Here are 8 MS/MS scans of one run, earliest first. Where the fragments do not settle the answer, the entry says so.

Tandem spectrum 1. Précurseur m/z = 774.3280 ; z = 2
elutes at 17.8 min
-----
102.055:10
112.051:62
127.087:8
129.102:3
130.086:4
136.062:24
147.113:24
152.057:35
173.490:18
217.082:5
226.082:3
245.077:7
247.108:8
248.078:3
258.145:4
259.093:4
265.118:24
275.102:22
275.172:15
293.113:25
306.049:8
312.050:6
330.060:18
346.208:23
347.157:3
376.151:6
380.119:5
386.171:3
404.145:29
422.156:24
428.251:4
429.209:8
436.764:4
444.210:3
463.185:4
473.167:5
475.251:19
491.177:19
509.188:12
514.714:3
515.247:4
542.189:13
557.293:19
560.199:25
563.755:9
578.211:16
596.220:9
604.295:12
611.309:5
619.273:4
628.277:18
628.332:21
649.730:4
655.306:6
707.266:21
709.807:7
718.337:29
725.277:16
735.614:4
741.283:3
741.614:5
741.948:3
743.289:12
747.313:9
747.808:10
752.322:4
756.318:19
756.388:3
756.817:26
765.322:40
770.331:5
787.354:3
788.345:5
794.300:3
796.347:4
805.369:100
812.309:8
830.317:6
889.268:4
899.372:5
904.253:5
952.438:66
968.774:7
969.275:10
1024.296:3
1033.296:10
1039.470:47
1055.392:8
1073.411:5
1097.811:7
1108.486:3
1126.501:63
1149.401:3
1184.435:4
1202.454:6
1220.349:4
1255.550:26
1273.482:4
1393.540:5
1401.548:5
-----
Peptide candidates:
1. EYESSFSNEEAQK | 99%
Intensity explained: 60%
Order not shown by the fragments: none
Peak identities:
a1: 102.055
y1-H2O: 129.102
y1-NH3: 130.086
y1: 147.113
internal ES: 217.082
y2-NH3: 258.145
internal EE: 259.093
a2: 265.118
b2-H2O: 275.102
y2: 275.172
b2: 293.113
y3: 346.208
b3-H2O: 404.145
b3: 422.156
y4: 475.251
b4-H2O: 491.177
b4: 509.188
y10²⁺: 563.755
b5-H2O: 578.211
b5: 596.220
y5: 604.295
y11-H2O²⁺: 619.273
y11²⁺: 628.277
y12²⁺: 709.807
y6: 718.337
b6-H2O: 725.277
b6: 743.289
prec-H2O²⁺: 765.322
y7-H2O: 787.354
y7-NH3: 788.345
y7: 805.369
b7-H2O: 812.309
b7: 830.317
y8: 952.438
y9: 1039.470
b9-H2O: 1055.392
b9: 1073.411
y10-H2O: 1108.486
y10: 1126.501
b10-H2O: 1184.435
b10: 1202.454
y11: 1255.550
b11: 1273.482
b12: 1401.548

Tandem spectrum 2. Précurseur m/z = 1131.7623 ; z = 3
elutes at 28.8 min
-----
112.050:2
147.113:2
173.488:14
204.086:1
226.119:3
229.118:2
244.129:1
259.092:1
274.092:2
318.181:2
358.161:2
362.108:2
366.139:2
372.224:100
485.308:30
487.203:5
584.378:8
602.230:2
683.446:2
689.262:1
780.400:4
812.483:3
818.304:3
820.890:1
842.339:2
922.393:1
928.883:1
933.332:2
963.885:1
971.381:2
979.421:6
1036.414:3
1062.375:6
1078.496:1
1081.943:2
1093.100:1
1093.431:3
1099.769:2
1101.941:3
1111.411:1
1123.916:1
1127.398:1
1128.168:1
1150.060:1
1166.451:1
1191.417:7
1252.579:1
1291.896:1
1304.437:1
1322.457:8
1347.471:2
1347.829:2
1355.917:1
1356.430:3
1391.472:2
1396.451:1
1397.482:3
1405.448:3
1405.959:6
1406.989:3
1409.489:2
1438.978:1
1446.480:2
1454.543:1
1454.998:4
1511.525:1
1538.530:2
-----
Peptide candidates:
1. EVEEDSEDEEMSEDEEDDSS[Phospho]GEEVVIPQK | 55%
2. EVEEDSEDEEMSEDEEDDS[Phospho]SGEEVVIPQK | 40%
Too few site-determining ions to place the modification firmly.
Peak identities for the leading candidate:
y1: 147.113
internal PQ: 226.119
b2: 229.118
internal EE: 259.092
b3: 358.161
y3: 372.224
y4: 485.308
b4: 487.203
y5: 584.378
b5: 602.230
y6: 683.446
b6: 689.262
y7: 812.483
b7: 818.304
b8: 933.332
y18²⁺: 1036.414
b9: 1062.375
y19-NH3²⁺: 1093.431
y19²⁺: 1101.941
y20²⁺: 1166.451
b10: 1191.417
y11: 1252.579
b11-H2O: 1304.437
b11: 1322.457
b12-H2O: 1391.472
b12: 1409.489
b13: 1538.530

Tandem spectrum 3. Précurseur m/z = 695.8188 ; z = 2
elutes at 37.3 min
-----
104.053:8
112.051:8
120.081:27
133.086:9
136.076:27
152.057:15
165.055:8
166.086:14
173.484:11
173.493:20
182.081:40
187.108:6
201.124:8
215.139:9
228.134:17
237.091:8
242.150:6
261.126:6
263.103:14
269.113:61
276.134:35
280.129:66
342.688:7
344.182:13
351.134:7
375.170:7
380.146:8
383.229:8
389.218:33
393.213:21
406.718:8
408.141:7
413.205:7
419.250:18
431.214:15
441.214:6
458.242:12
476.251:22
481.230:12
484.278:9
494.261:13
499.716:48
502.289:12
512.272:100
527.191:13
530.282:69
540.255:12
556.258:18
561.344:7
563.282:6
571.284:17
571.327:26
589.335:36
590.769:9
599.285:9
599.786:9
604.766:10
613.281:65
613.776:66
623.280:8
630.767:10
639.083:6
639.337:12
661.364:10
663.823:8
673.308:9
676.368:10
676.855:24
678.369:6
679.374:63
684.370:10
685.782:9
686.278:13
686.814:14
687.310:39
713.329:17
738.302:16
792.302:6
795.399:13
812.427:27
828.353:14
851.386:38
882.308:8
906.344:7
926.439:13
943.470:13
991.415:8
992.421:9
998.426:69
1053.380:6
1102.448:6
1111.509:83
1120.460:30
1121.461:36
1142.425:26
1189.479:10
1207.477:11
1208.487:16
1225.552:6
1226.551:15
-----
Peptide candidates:
1. IHDGEADIM[Oxidation]INF | 99%
Intensity explained: 34%
Order not shown by the fragments: I1-A6
Peak identities:
imm. M: 104.053
imm. F: 120.081
y1: 166.086
y2-NH3: 263.103
y2: 280.129
internal M[Oxidation]IN: 375.170
y3: 393.213
y4-CH4SO: 476.251
b9²⁺: 499.716
y4: 540.255
b10²⁺: 556.258
y5-CH4SO: 589.335
b11-NH3²⁺: 604.766
b11²⁺: 613.281
b6: 623.280
y11-NH3²⁺: 630.767
prec-CH4SO²⁺: 663.823
prec-H2O²⁺: 686.814
prec-NH3²⁺: 687.310
b7: 738.302
b8: 851.386
b9: 998.426
b10: 1111.509
b11: 1225.552

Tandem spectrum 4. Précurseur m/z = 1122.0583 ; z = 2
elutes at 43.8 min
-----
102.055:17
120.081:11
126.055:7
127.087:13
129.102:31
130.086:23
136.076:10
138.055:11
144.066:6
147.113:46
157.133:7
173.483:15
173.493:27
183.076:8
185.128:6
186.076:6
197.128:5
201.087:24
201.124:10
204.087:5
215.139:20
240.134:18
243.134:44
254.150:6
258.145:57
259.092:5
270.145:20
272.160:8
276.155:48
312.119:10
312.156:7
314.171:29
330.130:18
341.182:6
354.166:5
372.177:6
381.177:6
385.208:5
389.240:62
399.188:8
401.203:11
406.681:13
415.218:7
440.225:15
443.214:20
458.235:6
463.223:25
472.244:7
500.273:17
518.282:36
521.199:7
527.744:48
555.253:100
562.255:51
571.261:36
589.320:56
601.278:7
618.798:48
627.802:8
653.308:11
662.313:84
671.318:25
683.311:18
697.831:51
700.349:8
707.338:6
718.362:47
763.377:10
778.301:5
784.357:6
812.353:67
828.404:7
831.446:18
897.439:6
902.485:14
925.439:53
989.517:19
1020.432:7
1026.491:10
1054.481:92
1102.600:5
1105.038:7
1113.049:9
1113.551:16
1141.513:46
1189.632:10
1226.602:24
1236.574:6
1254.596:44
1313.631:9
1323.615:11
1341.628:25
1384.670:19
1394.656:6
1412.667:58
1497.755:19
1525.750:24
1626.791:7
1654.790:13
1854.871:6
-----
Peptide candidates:
1. [Carbamidomethyl]-RPEDQELESLSAIEAELEK | 65%
2. something else | 35%
Peak identities:
imm. E: 102.055
y1-H2O: 129.102
y1-NH3: 130.086
y1: 147.113
internal AI-CO: 157.133
internal EA-H2O: 183.076
internal AI: 185.128
internal EA: 201.087
internal SL: 201.124
internal EL-CO: 215.139
internal EL: 243.134
internal LSA-H2O: 254.150
y2-H2O: 258.145
internal LSA: 272.160
y2: 276.155
internal EAE-H2O: 312.119
internal AIE: 314.171
internal EAE: 330.130
internal ELE-H2O: 354.166
internal ELE: 372.177
internal AIEA: 385.208
y3: 389.240
internal SAIE: 401.203
b3: 440.225
internal IEAE: 443.214
y4-H2O: 500.273
y4: 518.282
b4: 555.253
b9-H2O²⁺: 562.255
b9²⁺: 571.261
y5: 589.320
b10-H2O²⁺: 618.798
b10²⁺: 627.802
b11-H2O²⁺: 662.313
b11²⁺: 671.318
b5: 683.311
b12-H2O²⁺: 697.831
y6-H2O: 700.349
y6: 718.362
b13²⁺: 763.377
a6: 784.357
b6: 812.353
y7: 831.446
a7: 897.439
y8: 902.485
b7: 925.439
y9: 989.517
a8: 1026.491
b8: 1054.481
y10: 1102.600
prec-H2O²⁺: 1113.049
prec-NH3²⁺: 1113.551
b9: 1141.513
y11: 1189.632
a10: 1226.602
b10: 1254.596
a11: 1313.631
b11-H2O: 1323.615
b11: 1341.628
a12: 1384.670
b12-H2O: 1394.656
b12: 1412.667
a13: 1497.755
b13: 1525.750
a14: 1626.791
b14: 1654.790
b16: 1854.871

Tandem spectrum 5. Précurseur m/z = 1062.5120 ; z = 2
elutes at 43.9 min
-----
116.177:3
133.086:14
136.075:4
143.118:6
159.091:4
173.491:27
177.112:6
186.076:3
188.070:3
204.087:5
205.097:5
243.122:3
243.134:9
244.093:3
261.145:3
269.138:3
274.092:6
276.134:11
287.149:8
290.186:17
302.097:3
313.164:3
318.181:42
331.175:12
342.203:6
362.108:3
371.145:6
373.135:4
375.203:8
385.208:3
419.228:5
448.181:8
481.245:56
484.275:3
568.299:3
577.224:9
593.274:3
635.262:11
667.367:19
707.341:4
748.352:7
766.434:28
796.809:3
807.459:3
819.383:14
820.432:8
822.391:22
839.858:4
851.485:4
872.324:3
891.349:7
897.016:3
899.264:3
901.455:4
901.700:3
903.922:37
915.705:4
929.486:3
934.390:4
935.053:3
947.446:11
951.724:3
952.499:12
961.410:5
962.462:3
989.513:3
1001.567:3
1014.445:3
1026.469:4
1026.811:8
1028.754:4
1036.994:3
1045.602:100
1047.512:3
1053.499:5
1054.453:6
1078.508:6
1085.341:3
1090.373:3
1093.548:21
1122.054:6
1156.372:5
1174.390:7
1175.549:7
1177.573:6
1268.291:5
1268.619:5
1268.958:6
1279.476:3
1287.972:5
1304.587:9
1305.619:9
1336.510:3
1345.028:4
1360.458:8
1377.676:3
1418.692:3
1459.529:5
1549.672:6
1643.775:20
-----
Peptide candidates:
1. [Carbamidomethyl]-IFYPEIEEVQALDDTER | 75%
2. something else | 25%
Peak identities:
imm. Y: 136.075
a1: 143.118
a2: 290.186
b2: 318.181
b3: 481.245
y5: 635.262
b5: 707.341
y6: 748.352
y7: 819.383
b6: 820.432
y14²⁺: 822.391
y15²⁺: 903.922
y8: 947.446
prec-H2O²⁺: 1053.499
b8: 1078.508
y10: 1175.549
b9: 1177.573
y11: 1304.587
b10: 1305.619
y14: 1643.775

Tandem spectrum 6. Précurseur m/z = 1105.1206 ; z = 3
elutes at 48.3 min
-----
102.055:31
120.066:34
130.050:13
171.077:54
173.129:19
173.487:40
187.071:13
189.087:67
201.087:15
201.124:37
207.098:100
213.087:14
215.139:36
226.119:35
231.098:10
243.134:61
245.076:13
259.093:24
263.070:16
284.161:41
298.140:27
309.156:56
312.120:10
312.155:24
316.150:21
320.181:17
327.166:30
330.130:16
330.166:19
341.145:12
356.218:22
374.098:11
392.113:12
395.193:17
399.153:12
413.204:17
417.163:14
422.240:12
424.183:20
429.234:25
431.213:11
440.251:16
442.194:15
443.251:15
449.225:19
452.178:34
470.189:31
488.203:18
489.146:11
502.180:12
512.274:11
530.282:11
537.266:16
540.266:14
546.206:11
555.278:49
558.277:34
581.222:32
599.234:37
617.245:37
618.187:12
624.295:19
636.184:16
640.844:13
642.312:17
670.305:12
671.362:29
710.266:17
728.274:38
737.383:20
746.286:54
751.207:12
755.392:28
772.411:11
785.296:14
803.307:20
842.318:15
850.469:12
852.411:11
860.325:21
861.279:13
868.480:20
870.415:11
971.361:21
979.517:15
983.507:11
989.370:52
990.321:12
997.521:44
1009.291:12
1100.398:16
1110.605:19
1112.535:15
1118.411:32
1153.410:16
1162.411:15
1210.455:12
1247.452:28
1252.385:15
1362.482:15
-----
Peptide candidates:
1. EAEGTEEGGEEEDDEEM[Oxidation]DPQTIDSLIELST | 98%
Intensity explained: 50%
Order not shown by the fragments: E1-A2, G4-T5, D14-I26
Peak identities:
a1: 102.055
y1: 120.066
y2-H2O: 189.087
b2: 201.087
y2: 207.098
internal IDS-H2O: 298.140
internal PQT-H2O: 309.156
b3-H2O: 312.120
internal TID-H2O: 312.155
internal IDS: 316.150
y3: 320.181
internal PQT: 327.166
b3: 330.130
internal TID: 330.166
internal DPQ: 341.145
internal LIE: 356.218
internal EM[Oxidation]D: 392.113
internal EGTE: 417.163
internal IDSL: 429.234
y4-H2O: 431.213
internal PQTI: 440.251
internal DPQT: 442.194
internal SLIE: 443.251
y4: 449.225
b5-H2O: 470.189
b5: 488.203
internal EEDD: 489.146
internal PQTID: 555.278
b6-H2O: 599.234
b6: 617.245
internal PQTIDS: 642.312
b7-H2O: 728.274
b7: 746.286
b8-H2O: 785.296
b8: 803.307
b9-H2O: 842.318
b9: 860.325
b10-H2O: 971.361
b10: 989.370
b11-H2O: 1100.398
b11: 1118.411
b12: 1247.452
b13: 1362.482

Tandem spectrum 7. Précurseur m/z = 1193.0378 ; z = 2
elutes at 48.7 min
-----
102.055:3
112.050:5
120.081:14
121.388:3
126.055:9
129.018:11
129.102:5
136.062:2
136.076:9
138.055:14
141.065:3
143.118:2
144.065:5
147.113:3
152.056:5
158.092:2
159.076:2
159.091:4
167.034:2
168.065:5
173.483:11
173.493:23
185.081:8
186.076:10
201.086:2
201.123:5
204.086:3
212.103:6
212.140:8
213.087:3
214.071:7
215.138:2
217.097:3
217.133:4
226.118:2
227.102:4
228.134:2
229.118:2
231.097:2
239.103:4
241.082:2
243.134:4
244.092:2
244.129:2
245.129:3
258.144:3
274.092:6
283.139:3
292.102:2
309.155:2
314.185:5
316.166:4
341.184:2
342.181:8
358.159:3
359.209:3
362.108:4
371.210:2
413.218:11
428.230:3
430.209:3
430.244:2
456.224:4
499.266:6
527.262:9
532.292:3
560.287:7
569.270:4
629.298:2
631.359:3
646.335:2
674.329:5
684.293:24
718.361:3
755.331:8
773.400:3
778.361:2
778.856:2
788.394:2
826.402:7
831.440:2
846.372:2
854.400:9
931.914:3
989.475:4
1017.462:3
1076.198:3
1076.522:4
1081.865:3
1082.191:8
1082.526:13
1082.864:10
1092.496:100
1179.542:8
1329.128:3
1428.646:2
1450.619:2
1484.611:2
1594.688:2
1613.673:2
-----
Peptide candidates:
1. GGPPFAFVEFEDPRDAEDAVYG | 75%
2. something else | 25%
Peak identities:
imm. E: 102.055
imm. F: 120.081
imm. Y: 136.076
b3: 212.103
y2: 239.103
b4: 309.155
internal PFA: 316.166
internal PPF: 342.181
internal PPFA: 413.218
a5: 428.230
b5: 456.224
a6: 499.266
b6: 527.262
internal PPFAF: 560.287
internal PRDAE: 569.270
a7: 646.335
b7: 674.329
internal PRDAED: 684.293
b8: 773.400
y10: 1092.496

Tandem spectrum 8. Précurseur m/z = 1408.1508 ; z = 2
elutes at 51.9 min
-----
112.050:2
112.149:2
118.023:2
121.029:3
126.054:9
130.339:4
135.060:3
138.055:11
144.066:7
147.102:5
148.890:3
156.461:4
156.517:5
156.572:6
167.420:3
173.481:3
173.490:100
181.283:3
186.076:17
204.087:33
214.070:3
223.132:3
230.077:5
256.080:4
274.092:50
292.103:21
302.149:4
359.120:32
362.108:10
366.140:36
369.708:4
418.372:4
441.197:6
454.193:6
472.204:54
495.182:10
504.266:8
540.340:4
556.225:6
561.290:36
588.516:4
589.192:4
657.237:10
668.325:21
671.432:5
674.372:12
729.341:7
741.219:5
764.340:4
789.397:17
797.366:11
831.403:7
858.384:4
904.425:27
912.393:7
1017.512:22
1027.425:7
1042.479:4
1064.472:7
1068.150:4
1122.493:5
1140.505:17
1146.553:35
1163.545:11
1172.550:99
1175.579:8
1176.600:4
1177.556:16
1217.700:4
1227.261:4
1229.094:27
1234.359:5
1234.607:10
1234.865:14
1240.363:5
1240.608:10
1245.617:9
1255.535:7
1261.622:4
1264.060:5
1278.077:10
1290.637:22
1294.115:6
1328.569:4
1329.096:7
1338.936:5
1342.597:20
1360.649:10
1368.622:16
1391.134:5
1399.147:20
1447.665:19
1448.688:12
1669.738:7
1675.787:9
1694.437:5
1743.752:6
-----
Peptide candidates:
1. [Carbamidomethyl]-DGELPVEDDIDLSDVELDDLGKDEL | 60%
2. D[Carbamidomethyl]GELPVEDDIDLSDVELDDLGKDEL | 10%
3. something else | 30%
Too few site-determining ions to place the modification firmly.
Peak identities for the leading candidate:
b2: 230.077
b3: 359.120
internal PVED: 441.197
b4-H2O: 454.193
b4: 472.204
y4: 504.266
internal PVEDD: 556.225
y5: 561.290
b6: 668.325
y6: 674.372
y7: 789.397
b7: 797.366
y8: 904.425
b8: 912.393
y9: 1017.512
b9: 1027.425
b10-H2O: 1122.493
b10: 1140.505
y10: 1146.553
y21-H2O²⁺: 1163.545
y21²⁺: 1172.550
y22²⁺: 1229.094
y11: 1245.617
b11: 1255.535
b23²⁺: 1278.077
b24²⁺: 1342.597
y12: 1360.649
b12: 1368.622
prec-H2O²⁺: 1399.147
y13: 1447.665
b15: 1669.738
y15: 1675.787

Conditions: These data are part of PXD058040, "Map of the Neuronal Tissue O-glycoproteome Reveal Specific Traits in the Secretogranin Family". The sample comes from Homo sapiens. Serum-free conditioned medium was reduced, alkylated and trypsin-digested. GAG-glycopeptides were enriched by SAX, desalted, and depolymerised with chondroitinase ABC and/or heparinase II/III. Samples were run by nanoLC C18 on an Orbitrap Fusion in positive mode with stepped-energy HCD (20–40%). Conditions of this sample: strain: SH-SY5Y; material: conditioned culture medium (secretome); genotype: wild type; medium: serum-free RPMI. The sample was digested using trypsin. Fragmentation by HCD; spectra measured on Orbitrap Fusion.